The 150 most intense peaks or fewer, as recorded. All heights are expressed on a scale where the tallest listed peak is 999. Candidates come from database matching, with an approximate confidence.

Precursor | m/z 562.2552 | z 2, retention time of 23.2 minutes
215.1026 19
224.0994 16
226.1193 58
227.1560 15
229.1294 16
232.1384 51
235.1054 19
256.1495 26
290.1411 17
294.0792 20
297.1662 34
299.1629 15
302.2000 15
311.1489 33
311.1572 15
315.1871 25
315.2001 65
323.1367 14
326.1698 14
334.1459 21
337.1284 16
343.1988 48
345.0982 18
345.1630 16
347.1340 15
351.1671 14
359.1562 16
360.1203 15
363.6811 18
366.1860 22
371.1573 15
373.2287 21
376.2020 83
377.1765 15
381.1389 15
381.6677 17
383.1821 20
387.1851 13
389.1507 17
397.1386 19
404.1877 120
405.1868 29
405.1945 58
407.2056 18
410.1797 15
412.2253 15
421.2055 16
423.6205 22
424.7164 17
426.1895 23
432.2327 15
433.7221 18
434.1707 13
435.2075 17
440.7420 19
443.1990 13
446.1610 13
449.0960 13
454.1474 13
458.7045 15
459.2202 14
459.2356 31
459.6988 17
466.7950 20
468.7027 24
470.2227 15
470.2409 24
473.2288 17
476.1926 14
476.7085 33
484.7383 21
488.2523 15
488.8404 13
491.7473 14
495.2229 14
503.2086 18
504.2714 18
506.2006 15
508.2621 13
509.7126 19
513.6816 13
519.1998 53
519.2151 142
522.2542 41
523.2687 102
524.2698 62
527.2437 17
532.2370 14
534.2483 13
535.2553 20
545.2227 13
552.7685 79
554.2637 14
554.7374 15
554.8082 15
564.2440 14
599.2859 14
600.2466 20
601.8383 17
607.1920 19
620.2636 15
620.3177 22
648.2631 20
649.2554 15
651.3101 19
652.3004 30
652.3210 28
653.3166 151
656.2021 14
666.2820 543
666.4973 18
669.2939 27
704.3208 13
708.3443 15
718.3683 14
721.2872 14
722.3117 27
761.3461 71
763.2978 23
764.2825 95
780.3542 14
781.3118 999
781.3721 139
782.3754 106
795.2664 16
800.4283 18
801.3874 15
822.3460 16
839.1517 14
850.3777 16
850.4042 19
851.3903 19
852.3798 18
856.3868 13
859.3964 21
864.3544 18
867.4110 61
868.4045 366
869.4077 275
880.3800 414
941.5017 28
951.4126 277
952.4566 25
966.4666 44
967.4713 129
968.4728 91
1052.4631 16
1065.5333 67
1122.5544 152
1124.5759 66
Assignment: ATAVDFDGDGR
Estimated probability: 99%
Modifications: none | Molecular formula: C46H70N14O19 | Error: +1.5 ppm | Cleavages seen: 8 of 10 | Protein's organism: Caulobacter vibrioides | Neutral mass: 1122.496 Da | Order taken from the database: G8-D9, G10-R11
Peak assignments:
ion	m/z
int(VD)	215.1026
b3-18	226.1193
y2	232.1384
a4	315.2001
b4	343.1988
int(TAVD)	387.1851
y4	404.1877
y4+i	405.1945
y5	519.2151
y6-17	649.2554
y6	666.2820
y7-18	763.2978
y7-17	764.2825
y7	781.3118
y8	880.3800
y9	951.4126
y10	1052.4631

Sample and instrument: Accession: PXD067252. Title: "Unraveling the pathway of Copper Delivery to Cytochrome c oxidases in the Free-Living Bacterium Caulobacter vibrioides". The sample material stems from Caulobacter vibrioides NA1000. The sample: strain: NA1000; material: whole cells. Protease used: trypsin. Run on timsTOF Pro.